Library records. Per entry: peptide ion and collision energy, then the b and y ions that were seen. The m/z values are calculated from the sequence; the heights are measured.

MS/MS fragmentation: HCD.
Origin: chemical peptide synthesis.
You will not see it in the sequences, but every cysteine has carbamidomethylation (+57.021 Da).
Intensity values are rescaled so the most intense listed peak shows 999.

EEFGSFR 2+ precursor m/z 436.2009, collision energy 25
175.119 60 y1
259.092 120 b2
307.158 380 y5^2+
322.187 150 y2
409.219 230 y3
466.241 999 y4
613.309 769 y5
742.352 30 y6

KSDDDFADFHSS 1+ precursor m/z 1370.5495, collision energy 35
216.134 30 b2
330.141 619 y3
331.161 120 b3
446.188 230 b4
477.209 280 y4
561.215 280 b5
592.236 270 y5
663.273 280 y6
708.284 260 b6
779.321 450 b7
810.342 350 y7
894.348 999 b8
925.369 160 y8
1040.396 100 y9
1041.416 390 b9
1155.422 60 y10
1178.475 609 b10
1242.455 70 y11
1265.507 250 b11

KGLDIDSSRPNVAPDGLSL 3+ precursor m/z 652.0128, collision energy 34
132.102 689 y1
186.124 50 b2
219.134 999 y2
299.208 80 b3
332.218 20 y3
389.239 30 y4
414.235 150 b4
486.759 20 b9^2+
527.319 70 b5
535.285 20 b10^2+
592.307 80 b11^2+
601.319 120 y6
613.330 10 y12^2+
641.841 150 b12^2+
642.346 170 b6
672.356 20 y7
677.360 599 b13^2+
725.886 60 b14^2+
729.378 30 b7
783.400 200 b15^2+
811.910 669 b16^2+
816.410 20 b8
868.452 240 b17^2+
911.968 70 b18^2+
913.468 20 y18^2+
972.511 40 b9
982.520 30 y10

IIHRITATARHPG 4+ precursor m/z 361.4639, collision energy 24
173.092 390 y2
227.175 40 b2
319.672 30 y6^2+
355.191 40 y7^2+
360.540 40 y10^3+
405.714 30 y8^2+
406.227 999 y11^3+
424.255 70 b11^3+
443.921 839 y12^3+
489.298 30 b9^2+
537.289 30 y5
540.307 30 y10^2+
567.349 50 b10^2+
608.837 90 y11^2+
638.337 50 y6

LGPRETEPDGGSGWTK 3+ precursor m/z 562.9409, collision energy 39
147.113 280 y1
171.113 130 b2
248.160 410 y2
289.650 20 y5^2+
327.682 10 b6^2+
424.267 100 b4
434.240 150 y3
452.712 210 y9^2+
491.261 210 y4
553.309 80 b5
578.293 160 y5
635.315 170 y6
654.357 270 b6
692.336 669 y7
758.855 20 y14^2+
783.400 999 b7
787.366 40 y15^2+
807.363 749 y8
904.416 260 y9
995.479 40 b9

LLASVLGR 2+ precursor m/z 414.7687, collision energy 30
175.119 40 y1
227.175 190 b2
232.140 30 y2
298.213 20 b3
345.224 70 y3
444.293 60 y4
531.325 240 y5
602.362 999 y6
715.446 160 y7

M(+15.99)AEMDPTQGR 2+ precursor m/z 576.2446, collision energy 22
175.119 30 y1
219.080 719 b2
232.140 190 y2
279.653 30 y5^2+
348.122 589 b3
360.199 60 y3
461.247 50 y4
467.208 40 y8^2+
479.163 230 b4
558.299 999 y5
594.190 500 b5
673.326 569 y6
804.367 769 y7
920.349 70 b8
933.409 619 y8
1004.447 200 y9

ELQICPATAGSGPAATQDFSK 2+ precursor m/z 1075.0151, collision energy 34
147.113 30 y1
234.145 110 y2
243.134 150 b2
371.193 999 b3
381.213 120 y3
484.277 180 b4
496.240 160 y4
624.299 160 y5
644.307 80 b5
725.346 380 y6
753.365 80 y16^2+
796.384 260 y7
867.421 20 y8
964.473 310 y9
1021.495 400 y10
1108.527 200 y11
1165.548 529 y12
1236.585 300 y13
1337.633 260 y14
1408.670 120 y15
1505.723 749 y16
1665.754 150 y17
1778.838 20 y18

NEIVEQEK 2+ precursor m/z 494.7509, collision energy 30
147.113 370 y1
244.093 749 b2
276.155 150 y2
316.666 40 y5^2+
357.177 350 b3
404.214 210 y3
533.257 440 y4
632.325 999 y5
745.409 779 y6
842.389 70 b7
874.452 40 y7

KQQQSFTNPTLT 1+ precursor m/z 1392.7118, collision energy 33
233.150 10 y2
257.161 70 b2
431.250 190 y4
513.278 150 b4
545.293 40 y5
600.310 170 b5
747.378 290 b6
793.409 20 y7
848.426 400 b7
880.441 10 y8
962.469 999 b8
1008.500 10 y9
1059.522 70 b9
1136.558 20 y10
1160.569 110 b10
1273.654 220 b11

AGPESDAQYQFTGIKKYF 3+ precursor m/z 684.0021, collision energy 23
129.066 53 b2
166.086 158 y1
226.119 53 b3
329.150 53 y2
355.161 158 b4
647.845 105 y10^2+
711.874 158 y11^2+
747.393 263 y12^2+
804.906 316 y13^2+
848.422 999 y14^2+
912.944 316 y15^2+
961.470 316 y16^2+
989.981 53 y17^2+

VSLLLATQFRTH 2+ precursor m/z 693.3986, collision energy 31
156.077 150 y1
187.108 80 b2
257.124 60 y2
300.192 300 b3
395.204 30 y6^2+
413.226 70 y3
413.276 240 b4
430.722 40 y7^2+
487.264 110 y8^2+
526.360 60 b5
543.806 130 y9^2+
560.294 200 y4
597.397 30 b6
600.348 110 y10^2+
643.864 90 y11^2+
688.353 190 y5
789.400 579 y6
860.437 999 y7
973.521 689 y8
1086.605 180 y9
1129.673 40 b10
1199.690 40 y10
1230.720 50 b11
1286.722 20 y11

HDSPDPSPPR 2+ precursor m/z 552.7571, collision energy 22
253.093 300 b2
340.125 150 b3
369.224 20 y3
552.205 999 b5
736.290 20 b7
765.389 150 y7
852.421 220 y8
967.448 90 y9

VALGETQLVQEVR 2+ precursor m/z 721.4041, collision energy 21
171.113 250 b2
175.119 270 y1
274.187 160 y2
284.197 180 b3
341.218 80 b4
403.230 210 y3
470.261 180 b5
486.777 20 y8^2+
531.289 539 y4
551.299 10 y9^2+
571.309 110 b6
579.809 60 y10^2+
630.357 430 y5
636.351 999 y11^2+
671.870 160 y12^2+
699.367 150 b7
743.441 280 y6
812.451 180 b8
871.500 220 y7
911.520 180 b9
972.547 350 y8
1039.578 70 b10
1101.590 100 y9
1158.611 360 y10
1168.621 60 b11
1267.689 80 b12
1271.695 70 y11